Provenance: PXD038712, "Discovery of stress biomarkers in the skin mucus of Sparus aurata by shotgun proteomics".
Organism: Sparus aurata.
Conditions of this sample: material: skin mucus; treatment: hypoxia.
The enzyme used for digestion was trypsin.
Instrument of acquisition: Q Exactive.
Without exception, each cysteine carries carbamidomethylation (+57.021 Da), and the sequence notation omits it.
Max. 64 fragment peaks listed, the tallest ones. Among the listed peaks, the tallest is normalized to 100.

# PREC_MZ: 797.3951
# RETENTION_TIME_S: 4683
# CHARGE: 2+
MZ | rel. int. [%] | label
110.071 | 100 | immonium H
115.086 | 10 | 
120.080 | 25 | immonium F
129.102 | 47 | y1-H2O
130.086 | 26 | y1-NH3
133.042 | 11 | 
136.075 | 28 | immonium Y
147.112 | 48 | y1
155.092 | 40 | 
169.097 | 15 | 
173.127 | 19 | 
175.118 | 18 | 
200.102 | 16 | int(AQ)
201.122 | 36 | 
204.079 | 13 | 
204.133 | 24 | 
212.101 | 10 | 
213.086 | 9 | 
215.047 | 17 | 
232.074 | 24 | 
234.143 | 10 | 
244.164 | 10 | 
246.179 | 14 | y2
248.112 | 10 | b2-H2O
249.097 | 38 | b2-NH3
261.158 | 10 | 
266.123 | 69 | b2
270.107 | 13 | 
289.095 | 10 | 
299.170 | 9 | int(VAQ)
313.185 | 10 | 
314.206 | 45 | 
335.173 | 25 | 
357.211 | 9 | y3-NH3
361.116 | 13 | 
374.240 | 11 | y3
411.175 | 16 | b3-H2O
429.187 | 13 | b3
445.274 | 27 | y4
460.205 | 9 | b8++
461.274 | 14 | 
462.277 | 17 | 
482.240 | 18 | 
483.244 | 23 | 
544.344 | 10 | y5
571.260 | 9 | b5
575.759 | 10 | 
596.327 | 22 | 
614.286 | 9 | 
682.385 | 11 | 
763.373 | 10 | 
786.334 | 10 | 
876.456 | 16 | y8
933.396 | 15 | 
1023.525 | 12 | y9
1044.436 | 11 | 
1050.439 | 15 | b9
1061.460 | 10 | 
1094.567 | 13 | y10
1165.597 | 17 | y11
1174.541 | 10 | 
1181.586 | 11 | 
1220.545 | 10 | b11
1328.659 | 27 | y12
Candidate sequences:
#1 HQYAAFNSMVAQVK (0.99)
Monoisotopic mass: 1592.7769 Da | Explained intensity: 52% | Protein's organism: Sparus aurata | Observed mass: 1592.776 Da | Order not shown by the fragments: H1-Q2, N7-S8